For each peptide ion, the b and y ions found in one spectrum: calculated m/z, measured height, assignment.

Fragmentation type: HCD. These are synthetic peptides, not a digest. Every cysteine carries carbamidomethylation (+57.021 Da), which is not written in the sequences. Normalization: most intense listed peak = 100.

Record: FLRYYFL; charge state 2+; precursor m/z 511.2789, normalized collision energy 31
132.102:51 (y1)
261.160:3 (b2)
279.170:36 (y2)
372.197:4 (b5++)
417.261:13 (b3)
445.732:2 (b6++)
580.324:16 (b4)
743.388:100 (b5)
761.398:21 (y5)
874.482:8 (y6)
890.456:74 (b6)

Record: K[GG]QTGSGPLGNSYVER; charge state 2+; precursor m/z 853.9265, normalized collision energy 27
175.119:11 (y1)
304.162:9 (y2)
371.204:35 (b2)
403.230:8 (y3)
472.251:23 (b3)
529.273:8 (b4)
546.278:2 (y10++)
566.293:6 (y4)
616.305:14 (b5)
653.325:8 (y5)
668.828:3 (y13++)
673.326:9 (b6)
732.857:3 (y14++)
767.368:9 (y6)
824.390:36 (y7)
883.463:11 (b8)
937.474:4 (y8)
940.485:5 (b9)
1034.526:30 (y9)
1054.528:5 (b10)
1091.548:38 (y10)
1141.560:2 (b11)
1178.580:20 (y11)
1235.601:47 (y12)
1304.623:2 (b12)
1336.649:100 (y13)
1403.691:3 (b13)
1464.708:8 (y14)
1532.734:3 (b14)

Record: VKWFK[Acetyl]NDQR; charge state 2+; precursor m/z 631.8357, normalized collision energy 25
175.119:3 (y1)
228.171:33 (b2)
303.178:50 (y2)
414.250:14 (b3)
518.254:23 (y7++)
532.247:9 (y4)
561.318:2 (b4)
582.301:36 (y8++)
702.353:14 (y5)
731.424:3 (b5)
849.421:35 (y6)
960.494:36 (b7)
1035.501:100 (y7)

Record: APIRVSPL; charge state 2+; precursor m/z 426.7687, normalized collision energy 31
132.102:6 (y1)
169.097:11 (b2)
229.155:100 (y2)
282.181:2 (b3)
312.695:18 (b6++)
316.187:7 (y3)
361.221:7 (b7++)
391.250:64 (y7++)
438.282:16 (b4)
537.351:11 (b5)
571.356:19 (y5)
624.383:77 (b6)
684.440:62 (y6)
781.493:34 (y7)

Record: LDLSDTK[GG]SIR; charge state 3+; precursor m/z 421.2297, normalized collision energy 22
175.119:10 (y1)
229.118:55 (b2)
288.203:7 (y2)
309.190:8 (y4++)
342.202:6 (b3)
359.714:28 (y5++)
375.235:43 (y3)
417.227:11 (y6++)
429.234:2 (b4)
444.227:2 (b7++)
460.743:50 (y7++)
517.285:100 (y8++)
544.261:5 (b5)
574.799:87 (y9++)
617.373:11 (y4)
645.309:2 (b6)
718.421:9 (y5)
833.448:18 (y6)
920.480:30 (y7)
974.479:2 (b8)

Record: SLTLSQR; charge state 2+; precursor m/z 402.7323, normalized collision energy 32
175.119:11 (y1)
201.123:21 (b2)
302.171:5 (b3)
303.178:4 (y2)
390.210:41 (y3)
503.294:31 (y4)
604.341:100 (y5)

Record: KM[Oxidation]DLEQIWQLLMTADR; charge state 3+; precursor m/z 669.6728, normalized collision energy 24
175.119:6 (y1)
290.146:7 (y2)
297.139:4 (y5++)
353.681:6 (y6++)
361.183:22 (y3)
381.179:10 (b6++)
410.223:6 (y7++)
437.721:8 (b7++)
462.231:52 (y4)
474.253:5 (y8++)
504.249:4 (b4)
530.760:24 (b8++)
567.292:13 (y9++)
593.271:100 (y5)
594.790:49 (b9++)
633.291:10 (b5)
651.332:64 (b10++)
706.355:89 (y6)
707.874:20 (b11++)
761.350:35 (b6)
773.394:7 (b12++)
819.439:69 (y7)
823.918:2 (b13++)
859.436:2 (b14++)
874.434:78 (b7)
947.498:46 (y8)
1060.513:17 (b8)
1133.577:14 (y9)
1188.572:14 (b9)
1301.656:7 (b10)

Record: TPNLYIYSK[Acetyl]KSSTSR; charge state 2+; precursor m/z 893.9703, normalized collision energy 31
199.108:20 (b2)
313.151:19 (b3)
426.235:27 (b4)
537.263:10 (y5)
589.298:27 (b5)
599.825:5 (y10++)
665.358:8 (y6)
681.357:8 (y11++)
737.899:5 (y12++)
794.920:19 (y13++)
835.463:7 (y7)
843.446:36 (y14++)
922.495:39 (y8)
1085.559:100 (y9)
1198.643:73 (y10)
1361.706:73 (y11)
1474.790:9 (y12)
1588.833:10 (y13)

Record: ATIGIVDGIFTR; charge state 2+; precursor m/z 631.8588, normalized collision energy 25
173.092:8 (b2)
175.119:2 (y1)
276.167:3 (y2)
286.176:1 (b3)
343.198:28 (b4)
423.235:10 (y3)
456.282:15 (b5)
460.764:2 (y8++)
536.319:3 (y4)
545.816:26 (y10++)
555.350:4 (b6)
593.341:24 (y5)
596.340:2 (y11++)
670.377:3 (b7)
708.367:49 (y6)
807.436:100 (y7)
920.520:20 (y8)
977.541:74 (y9)
1090.625:11 (y10)

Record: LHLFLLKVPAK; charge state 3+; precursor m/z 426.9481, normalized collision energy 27
147.113:32 (y1)
207.639:3 (y4++)
218.150:9 (y2)
251.150:90 (b2)
271.687:10 (y5++)
315.203:100 (y3)
328.229:7 (y6++)
364.234:30 (b3)
384.771:14 (y7++)
414.271:48 (y4)
458.305:19 (y8++)
482.821:18 (b8++)
511.303:40 (b4)
514.847:59 (y9++)
531.347:2 (b9++)
542.366:38 (y5)
566.866:10 (b10++)
583.376:52 (y10++)
624.387:56 (b5)
655.450:24 (y6)
737.471:32 (b6)
768.534:22 (y7)
865.566:5 (b7)
915.603:14 (y8)
964.634:6 (b8)

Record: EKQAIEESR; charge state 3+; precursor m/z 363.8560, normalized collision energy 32
175.119:52 (y1)
258.145:9 (b2)
262.151:75 (y2)
350.187:21 (b6++)
391.194:45 (y3)
457.241:24 (b4)
520.236:100 (y4)

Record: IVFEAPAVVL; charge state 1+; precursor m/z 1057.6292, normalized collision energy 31
213.160:37 (b2)
231.170:5 (y2)
330.239:6 (y3)
360.228:23 (b3)
489.271:43 (b4)
498.329:100 (y5)
560.308:44 (b5)
569.366:13 (y6)
657.361:16 (b6)
698.408:4 (y7)
728.398:28 (b7)
827.466:19 (b8)
926.535:8 (b9)

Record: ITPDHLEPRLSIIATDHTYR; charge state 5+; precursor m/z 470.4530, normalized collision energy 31
175.119:25 (y1)
215.139:39 (b2)
288.648:40 (y4++)
338.182:14 (y2)
339.184:2 (b6++)
346.162:12 (y5++)
396.685:14 (y6++)
432.204:14 (y7++)
439.230:40 (y3)
458.258:2 (b12+++)
488.746:6 (y8++)
514.951:100 (y13+++)
530.283:12 (b9++)
545.288:2 (y9++)
553.314:2 (b15+++)
557.965:8 (y14+++)
564.278:5 (b5)
576.289:27 (y4)
595.660:23 (y15+++)
630.341:6 (b11++)
641.346:26 (y16+++)
645.346:2 (y11++)
679.689:16 (y17+++)
686.883:6 (b12++)
691.316:12 (y5)
712.039:2 (y18+++)
771.923:10 (y13++)
792.363:11 (y6)
836.444:8 (y14++)
863.401:11 (y7)
892.986:9 (y15++)
976.485:2 (y8)

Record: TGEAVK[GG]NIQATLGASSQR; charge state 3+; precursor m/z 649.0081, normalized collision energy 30
159.076:12 (b2)
175.119:3 (y1)
288.119:14 (b3)
303.178:1 (y2)
359.156:17 (b4)
359.696:2 (y7++)
390.210:4 (y3)
458.225:10 (b5)
464.248:2 (b8++)
477.242:13 (y4)
528.278:3 (b9++)
548.279:15 (y5)
563.796:2 (b10++)
605.300:100 (y6)
614.320:2 (b11++)
700.362:5 (b6)
718.384:29 (y7)
744.400:5 (y13++)
793.934:2 (y14++)
814.405:6 (b7)
819.432:24 (y8)
829.453:2 (y15++)
890.469:27 (y9)
927.489:7 (b8)
1018.528:10 (y10)
1055.548:2 (b9)
1126.585:1 (b10)
1131.612:1 (y11)
1227.633:1 (b11)
1245.655:2 (y12)